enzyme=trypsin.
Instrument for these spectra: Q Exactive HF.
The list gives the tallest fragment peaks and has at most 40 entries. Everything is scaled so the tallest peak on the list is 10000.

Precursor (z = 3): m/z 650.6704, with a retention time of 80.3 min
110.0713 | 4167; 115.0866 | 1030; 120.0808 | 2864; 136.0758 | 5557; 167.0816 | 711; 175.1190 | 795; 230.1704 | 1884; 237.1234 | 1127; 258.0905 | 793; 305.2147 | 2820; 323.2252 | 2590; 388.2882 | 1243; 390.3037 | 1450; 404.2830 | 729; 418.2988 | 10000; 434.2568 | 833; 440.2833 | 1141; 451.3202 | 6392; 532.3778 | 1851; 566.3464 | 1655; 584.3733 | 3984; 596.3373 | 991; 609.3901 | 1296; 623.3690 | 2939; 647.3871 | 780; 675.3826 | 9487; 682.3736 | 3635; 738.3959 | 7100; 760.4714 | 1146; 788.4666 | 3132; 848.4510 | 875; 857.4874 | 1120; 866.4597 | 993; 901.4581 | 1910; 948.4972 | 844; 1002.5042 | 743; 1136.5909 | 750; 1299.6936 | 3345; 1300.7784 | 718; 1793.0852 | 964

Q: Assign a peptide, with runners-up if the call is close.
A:
1. [TMTpro]-LPC[Carbamidomethyl]IC[Carbamidomethyl]TYN[Deamidated]GDK[TMTpro] | 99%

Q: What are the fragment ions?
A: y1 = 451.32, y2 = 566.35, y3 = 623.37, y4 = 738.40, y5 = 901.46, y6 = 1002.50, b1 = 418.30, b3 = 675.38, b4 = 788.47, b5 = 948.50, a1 = 390.30, a3 = 647.39, a4 = 760.47, internal PC[Carbamidomethyl] = 258.09, immonium Y = 136.08, cleaved tag = 305.21